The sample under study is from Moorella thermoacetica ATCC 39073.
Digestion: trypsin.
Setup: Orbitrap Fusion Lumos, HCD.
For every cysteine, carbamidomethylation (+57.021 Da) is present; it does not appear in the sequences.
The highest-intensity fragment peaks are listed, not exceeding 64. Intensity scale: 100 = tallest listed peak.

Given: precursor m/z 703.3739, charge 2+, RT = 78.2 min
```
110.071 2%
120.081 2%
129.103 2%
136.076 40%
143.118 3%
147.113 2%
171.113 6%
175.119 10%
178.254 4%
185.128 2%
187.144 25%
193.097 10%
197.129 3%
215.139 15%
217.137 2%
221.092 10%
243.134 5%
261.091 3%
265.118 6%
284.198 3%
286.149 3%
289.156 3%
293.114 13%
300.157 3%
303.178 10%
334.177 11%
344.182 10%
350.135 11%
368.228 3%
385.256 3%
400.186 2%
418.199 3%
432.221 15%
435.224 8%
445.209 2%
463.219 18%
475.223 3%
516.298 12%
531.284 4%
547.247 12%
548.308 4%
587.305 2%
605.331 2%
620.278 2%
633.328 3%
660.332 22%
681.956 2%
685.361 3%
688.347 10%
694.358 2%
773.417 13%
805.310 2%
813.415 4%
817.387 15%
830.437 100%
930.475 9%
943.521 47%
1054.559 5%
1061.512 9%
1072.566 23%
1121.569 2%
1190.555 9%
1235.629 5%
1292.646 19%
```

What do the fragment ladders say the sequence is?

In neutral form, the 2+ precursor at m/z 703.3739 has a mass of 1404.733 Da.

y series (read from the C-terminus; start 19.018, water plus a proton):
y1 175.119: +156.101 = R
y2 303.178: +128.059 = Q
y3 432.221: +129.043 = E
y4 547.247: +115.026 = D
y5 660.332: +113.085 = L/I
y6 773.417: +113.085 = L/I
y7 830.437: +57.020 = G
y8 943.521: +113.084 = L/I
y9 1072.566: +129.045 = E
y10 1235.629: +163.063 = Y
y11 1292.646: +57.017 = G
MH+ exceeds the last y ion by 113.09, corresponding to L/I

b series read N-terminus first; origin at a proton (1.007):
b2 171.113: +170.106 = maybe A + V, or G + L/I; order not shown
b3 334.177: +163.064 = Y
b4 463.219: +129.042 = E
b6 633.328: +170.109 = maybe A + V, or G + L/I; order not shown

The peptide assignment is IGYEIGLLDEQR, for which the calculated mass is 1404.725 Da. The steps do not tell L from I, so the letters chosen there are not shown by the ladders.

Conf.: 0.99
Annotation:
mz,ion
830.437,y7
943.521,y8
136.076,imm(Y)
1072.566,y9
660.332,y5
1292.646,y11
463.219,b4
215.139,int EI-CO
432.221,y3
773.417,y6
293.114,int YE
547.247,y4
350.135,int GYE
334.177,b3
175.119,y1
303.178,y2
221.092,int GY
193.097,int GY-CO
435.224,a4
171.113,b2
265.118,int YE-CO
243.134,int EI
1235.629,y10
1054.559,y9-H2O
813.415,y7-NH3
300.157,int EIG
633.328,b6
143.118,a2
286.149,y2-NH3
284.198,int IGL
605.331,a6
445.209,b4-H2O